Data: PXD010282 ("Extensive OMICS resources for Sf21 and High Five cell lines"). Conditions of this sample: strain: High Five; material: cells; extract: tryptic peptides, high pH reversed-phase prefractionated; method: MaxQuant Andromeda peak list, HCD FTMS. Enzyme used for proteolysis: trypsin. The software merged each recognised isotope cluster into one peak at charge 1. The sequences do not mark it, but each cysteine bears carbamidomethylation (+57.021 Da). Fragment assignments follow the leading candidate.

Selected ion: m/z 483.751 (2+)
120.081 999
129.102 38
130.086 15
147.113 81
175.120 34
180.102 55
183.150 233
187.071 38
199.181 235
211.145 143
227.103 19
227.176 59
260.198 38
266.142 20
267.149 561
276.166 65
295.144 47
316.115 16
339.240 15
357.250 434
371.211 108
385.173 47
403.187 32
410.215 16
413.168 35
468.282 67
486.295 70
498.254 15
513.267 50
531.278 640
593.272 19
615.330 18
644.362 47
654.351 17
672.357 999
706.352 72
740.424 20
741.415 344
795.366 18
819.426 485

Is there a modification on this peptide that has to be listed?
No, none.

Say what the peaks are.
y1 147.113, y2 260.198, y3 357.250, y4 486.295, y5 615.330, y6 672.357, y7 819.426, y7++ 410.215, b2 295.144, y1-H2O 129.102, y1-NH3 130.086, y3-H2O 339.240, y4-H2O 468.282, y6-H2O 654.351, a2 267.149, PL-CO internal 183.150, GE internal 187.071, PL internal 211.145, EP internal 227.103, GEE internal 316.115, GEEP internal 413.168, immonium F 120.081

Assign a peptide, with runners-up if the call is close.
FFGEEPLK - 99%

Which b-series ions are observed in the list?
b2.